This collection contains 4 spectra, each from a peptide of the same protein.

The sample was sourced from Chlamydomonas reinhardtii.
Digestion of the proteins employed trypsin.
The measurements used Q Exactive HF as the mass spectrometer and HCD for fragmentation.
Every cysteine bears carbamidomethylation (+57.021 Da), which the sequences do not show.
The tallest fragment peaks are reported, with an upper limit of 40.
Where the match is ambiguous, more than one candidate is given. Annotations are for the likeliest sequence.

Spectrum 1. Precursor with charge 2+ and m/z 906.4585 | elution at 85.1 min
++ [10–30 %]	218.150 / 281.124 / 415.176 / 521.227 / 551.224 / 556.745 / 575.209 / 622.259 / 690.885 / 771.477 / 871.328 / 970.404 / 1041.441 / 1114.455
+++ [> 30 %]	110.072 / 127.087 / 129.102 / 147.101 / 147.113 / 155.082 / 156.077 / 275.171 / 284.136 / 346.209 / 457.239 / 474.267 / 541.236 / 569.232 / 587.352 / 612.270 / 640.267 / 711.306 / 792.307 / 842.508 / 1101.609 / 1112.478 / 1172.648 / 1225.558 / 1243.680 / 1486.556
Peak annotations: 147.113 = y1 +K, 218.150 = y2 +A, 275.171 = y3 +G, 346.209 = y4 +A, 474.267 = y5 +Q, 587.352 = y6 +L, 771.477 = y8 +AL, 842.508 = y9 +A, 1101.609 = y11 +CV, 1172.648 = y12 +A, 1243.680 = y13 +A, 569.232 = b6, 640.267 = b7 +A, 711.306 = b8 +A, 871.328 = b9 +C, 970.404 = b10 +V, 1041.441 = b11 +A, 521.227 = b11²⁺, 1112.478 = b12 +A, 556.745 = b12²⁺, 1225.558 = b13 +L, 129.102 = y1-H2O, 457.239 = y5-NH3, 551.224 = b6-H2O, 622.259 = b7-H2O, 541.236 = a6, 612.270 = a7, 110.072 = imm. H
Best hit: ASSEGHAACVAALLQAGAK
Confidence: 99%

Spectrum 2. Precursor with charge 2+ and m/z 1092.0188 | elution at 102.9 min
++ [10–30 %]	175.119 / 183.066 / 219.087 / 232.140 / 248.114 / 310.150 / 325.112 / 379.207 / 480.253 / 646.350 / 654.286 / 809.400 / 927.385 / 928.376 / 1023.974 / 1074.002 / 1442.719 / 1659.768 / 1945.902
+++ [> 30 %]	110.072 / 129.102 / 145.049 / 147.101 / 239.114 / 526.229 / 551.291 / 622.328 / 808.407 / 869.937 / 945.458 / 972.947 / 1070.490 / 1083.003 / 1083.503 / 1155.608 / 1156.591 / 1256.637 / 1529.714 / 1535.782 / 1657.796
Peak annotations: 175.119 = y1 +R, 232.140 = y2 +G, 379.207 = y3 +F, 480.253 = y4 +T, 551.291 = y5 +A, 622.328 = y6 +A, 808.407 = y7 +W, 945.458 = y8 +H, 1155.608 = y10 +PL, 1256.637 = y11 +T, 1442.719 = y13 +GE, 1657.796 = y15 +QS, 972.947 = y18²⁺ +ATD, 239.114 = b2 +HT, 310.150 = b3 +A, 526.229 = b5 +TD, 654.286 = b6 +Q, 927.385 = b9 +SGE, 1083.003 = parent-H2O²⁺, 1083.503 = parent-NH3²⁺, 110.072 = imm. H
Best hit: HTATDQSGETPLHWAATFGR
Confidence: 99%

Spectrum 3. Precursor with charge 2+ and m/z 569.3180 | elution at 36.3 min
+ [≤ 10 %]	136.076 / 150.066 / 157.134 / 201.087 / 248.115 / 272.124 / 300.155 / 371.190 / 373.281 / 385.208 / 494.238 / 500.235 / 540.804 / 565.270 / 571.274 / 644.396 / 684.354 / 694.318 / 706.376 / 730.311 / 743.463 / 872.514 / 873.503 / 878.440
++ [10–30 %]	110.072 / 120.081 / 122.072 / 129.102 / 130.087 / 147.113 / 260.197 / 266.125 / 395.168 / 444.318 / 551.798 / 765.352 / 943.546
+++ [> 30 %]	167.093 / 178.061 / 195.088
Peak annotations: 147.113 = y1 +K, 260.197 = y2 +L, 373.281 = y3 +L, 444.318 = y4 +A, 644.396 = y6 +AE, 743.463 = y7 +V, 872.514 = y8 +E, 943.546 = y9 +A, 540.804 = y10²⁺ +H, 195.088 = b2 +GH, 266.125 = b3 +A, 395.168 = b4 +E, 494.238 = b5 +V, 565.270 = b6 +A, 694.318 = b7 +E, 765.352 = b8 +A, 878.440 = b9 +L, 129.102 = y1-H2O, 130.087 = y1-NH3, 248.115 = b3-H2O, 167.093 = a2, 201.087 = internal-AE, 272.124 = internal-AEA, 300.155 = internal-AEV, 371.190 = internal-AEVA, 385.208 = internal-AEAL, 110.072 = imm. H
Best hit: GHAEVAEALLK
Confidence: 99%

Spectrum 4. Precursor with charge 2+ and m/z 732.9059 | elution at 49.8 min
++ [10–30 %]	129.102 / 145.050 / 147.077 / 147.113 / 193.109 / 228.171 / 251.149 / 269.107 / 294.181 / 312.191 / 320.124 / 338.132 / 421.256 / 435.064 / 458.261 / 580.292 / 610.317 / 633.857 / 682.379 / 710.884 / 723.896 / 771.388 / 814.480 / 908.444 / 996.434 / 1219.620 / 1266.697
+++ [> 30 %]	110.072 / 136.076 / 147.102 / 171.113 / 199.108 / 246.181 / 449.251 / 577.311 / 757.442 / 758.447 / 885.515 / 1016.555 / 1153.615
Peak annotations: 147.113 = y1 +K, 246.181 = y2 +V, 458.261 = y4 +PD, 814.480 = y7 +SLR, 885.515 = y8 +A, 1016.555 = y9 +M, 1153.615 = y10 +H, 577.311 = y10²⁺, 1266.697 = y11 +L, 633.857 = y11²⁺, 682.379 = y12²⁺ +P, 199.108 = b2 +TP, 312.191 = b3 +L, 449.251 = b4 +H, 580.292 = b5 +M, 1219.620 = b11, 610.317 = b11²⁺, 129.102 = y1-H2O, 228.171 = y2-H2O, 294.181 = b3-H2O, 171.113 = a2, 421.256 = a4, 723.896 = parent-H2O²⁺, 251.149 = internal-LH, 269.107 = internal-HM, 110.072 = imm. H
Best hit: TPLHMASLRPDVK
Confidence: 99%

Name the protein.
Uncharacterized protein (CHLRE_17g735350v5, A0A2K3CRC2).

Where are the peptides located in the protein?
TPLHMASLRPDVK (152-164), GHAEVAEALLK (194-204), ASSEGHAACVAALLQAGAK (256-274), HTATDQSGETPLHWAATFGR (275-294).

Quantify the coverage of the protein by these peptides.
Of the 371 residues in the protein, the peptides cover 63, or 17%.